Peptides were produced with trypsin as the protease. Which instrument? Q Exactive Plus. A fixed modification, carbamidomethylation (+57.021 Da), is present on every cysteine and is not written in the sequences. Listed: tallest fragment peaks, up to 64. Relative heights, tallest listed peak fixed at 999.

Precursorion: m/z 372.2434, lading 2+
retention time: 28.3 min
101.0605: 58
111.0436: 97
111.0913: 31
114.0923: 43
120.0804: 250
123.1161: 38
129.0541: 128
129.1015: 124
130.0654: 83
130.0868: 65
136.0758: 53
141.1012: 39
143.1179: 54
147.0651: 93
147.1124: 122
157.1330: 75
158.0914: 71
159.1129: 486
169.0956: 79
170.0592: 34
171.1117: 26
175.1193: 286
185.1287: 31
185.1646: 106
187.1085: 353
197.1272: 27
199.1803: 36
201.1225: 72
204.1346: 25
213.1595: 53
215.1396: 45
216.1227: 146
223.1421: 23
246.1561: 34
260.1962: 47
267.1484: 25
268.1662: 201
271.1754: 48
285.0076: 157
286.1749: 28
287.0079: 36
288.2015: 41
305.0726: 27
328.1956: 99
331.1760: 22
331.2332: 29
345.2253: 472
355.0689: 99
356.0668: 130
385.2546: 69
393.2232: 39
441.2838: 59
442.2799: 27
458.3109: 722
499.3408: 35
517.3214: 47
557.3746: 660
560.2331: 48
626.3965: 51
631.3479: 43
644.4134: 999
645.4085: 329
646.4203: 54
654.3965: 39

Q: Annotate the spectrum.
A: 175.1193 is y1 +R; 288.2015 is y2 +L; 345.2253 is y3 +G; 458.3109 is y4 +L; 557.3746 is y5 +V; 644.4134 is y6 +S; 187.1085 is b2 +VS; 286.1749 is b3 +V; 158.0914 is y1-NH3; 271.1754 is y2-NH3; 328.1956 is y3-NH3; 441.2838 is y4-NH3; 626.3965 is y6-H2O; 169.0956 is b2-H2O; 268.1662 is b3-H2O; 159.1129 is a2; 143.1179 is int. LG-CO; 171.1117 is int. LG; 185.1646 is int. VL-CO; 213.1595 is int. VL

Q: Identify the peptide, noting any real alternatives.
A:
1) VSVLGLR (confident)

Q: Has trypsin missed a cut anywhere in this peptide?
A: Count: 0.

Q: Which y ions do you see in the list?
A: y1, y2, y3, y4, y5 and y6.